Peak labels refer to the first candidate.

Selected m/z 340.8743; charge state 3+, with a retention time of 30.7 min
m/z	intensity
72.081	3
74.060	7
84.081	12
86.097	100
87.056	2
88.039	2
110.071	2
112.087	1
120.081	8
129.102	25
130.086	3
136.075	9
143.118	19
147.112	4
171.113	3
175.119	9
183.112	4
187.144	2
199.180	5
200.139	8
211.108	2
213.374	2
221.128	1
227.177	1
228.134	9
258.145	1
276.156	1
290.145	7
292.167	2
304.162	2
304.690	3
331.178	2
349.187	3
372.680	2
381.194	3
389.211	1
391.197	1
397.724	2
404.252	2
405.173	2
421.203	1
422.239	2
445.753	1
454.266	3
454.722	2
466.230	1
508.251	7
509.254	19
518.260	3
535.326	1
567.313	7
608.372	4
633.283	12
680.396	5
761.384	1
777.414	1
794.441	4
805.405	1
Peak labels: 74.060 -> y1 2+; 84.081 -> imm(K-NH3); 86.097 -> imm(L/I); 87.056 -> imm(N); 129.102 -> y1-H2O; 130.086 -> y1-NH3; 136.075 -> imm(Y); 147.112 -> y1; 199.180 -> a2; 200.139 -> int LN-CO; 227.177 -> b2; 228.134 -> int LN; 258.145 -> y2-H2O; 276.156 -> y2; 292.167 -> int YK; 389.211 -> y6-NH3 2+; 391.197 -> int NLY; 397.724 -> y6 2+; 404.252 -> y3; 445.753 -> y7-NH3 2+; 454.266 -> y7 2+; 567.313 -> y4; 680.396 -> y5; 777.414 -> y6-NH3; 794.441 -> y6
Rank 1: LLNLYKEK
ID confidence: 0.99
Modified residues: none
Formula: C48H81N11O13
Theoretical neutral mass: 1019.6015 Da
Mass error: -0.5 ppm
Intensity explained: 61%
Measured neutral mass: 1019.601 Da

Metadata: The analysed material came from Maribacter sp. MAR_2009_72. The sample was digested using trypsin. Spectra were recorded on Q Exactive HF using HCD fragmentation.